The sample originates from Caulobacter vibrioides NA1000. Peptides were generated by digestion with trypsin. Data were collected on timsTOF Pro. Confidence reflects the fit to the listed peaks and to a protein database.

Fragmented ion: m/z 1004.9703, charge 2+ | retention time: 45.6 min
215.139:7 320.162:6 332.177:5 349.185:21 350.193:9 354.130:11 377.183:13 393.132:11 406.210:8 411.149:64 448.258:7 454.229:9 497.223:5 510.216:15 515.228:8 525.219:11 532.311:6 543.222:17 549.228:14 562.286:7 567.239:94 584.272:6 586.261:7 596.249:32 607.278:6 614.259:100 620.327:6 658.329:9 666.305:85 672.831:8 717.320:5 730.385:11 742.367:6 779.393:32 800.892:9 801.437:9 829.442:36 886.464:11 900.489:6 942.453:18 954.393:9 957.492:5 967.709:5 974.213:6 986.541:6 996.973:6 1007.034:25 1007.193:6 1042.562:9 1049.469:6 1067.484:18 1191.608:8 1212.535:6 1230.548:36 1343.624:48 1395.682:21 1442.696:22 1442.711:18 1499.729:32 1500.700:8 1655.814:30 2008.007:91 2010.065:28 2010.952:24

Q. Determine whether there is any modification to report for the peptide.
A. Yes - carbamidomethylation on C2.

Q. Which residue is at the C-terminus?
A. It is aspartate (D).

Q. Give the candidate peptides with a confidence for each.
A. EC[+57.0215]GPVAPADGLYLVGVGYGD
Reliability: 99%
Other candidates: none

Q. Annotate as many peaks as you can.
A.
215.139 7 ?
320.162 6 int VGY
332.177 5 ?
349.185 21 ?
350.193 9 ?
354.130 11 y3
377.183 13 int GVGY
393.132 11 ?
406.210 8 ?
411.149 64 y4
448.258 7 ?
454.229 9 int PADGL
497.223 5 ?
510.216 15 y5
515.228 8 a5
525.219 11 b5-H2O
532.311 6 ?
543.222 17 b5
549.228 14 y6-H2O
562.286 7 ?
567.239 94 y6
584.272 6 ?
586.261 7 a6
596.249 32 b6-H2O
607.278 6 ?
614.259 100 b6
620.327 6 ?
658.329 9 ?
666.305 85 y7
672.831 8 ?
717.320 5 ?
730.385 11 ?
742.367 6 ?
779.393 32 y8
800.892 9 ?
801.437 9 ?
829.442 36 ?
886.464 11 ?
900.489 6 ?
942.453 18 y9
954.393 9 b10
957.492 5 ?
967.709 5 ?
974.213 6 ?
986.541 6 ?
996.973 6 ?
1007.034 25 ?
1007.193 6 ?
1042.562 9 ?
1049.469 6 b11-H2O
1067.484 18 b11
1191.608 8 ?
1212.535 6 b12-H2O
1230.548 36 b12
1343.624 48 b13
1395.682 21 y14
1442.696 22 b14
1442.711 18 ?
1499.729 32 b15
1500.700 8 ?
1655.814 30 b17
2008.007 91 ?
2010.065 28 ?
2010.952 24 ?

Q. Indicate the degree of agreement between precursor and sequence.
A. We calculate m/z 1004.9697, so the error is +0.6 ppm.

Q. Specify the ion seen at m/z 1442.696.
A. Assignment for m/z 1442.696: b14, i.e. the first 14 residues (ECGPVAPADGLYLV), charge 1+.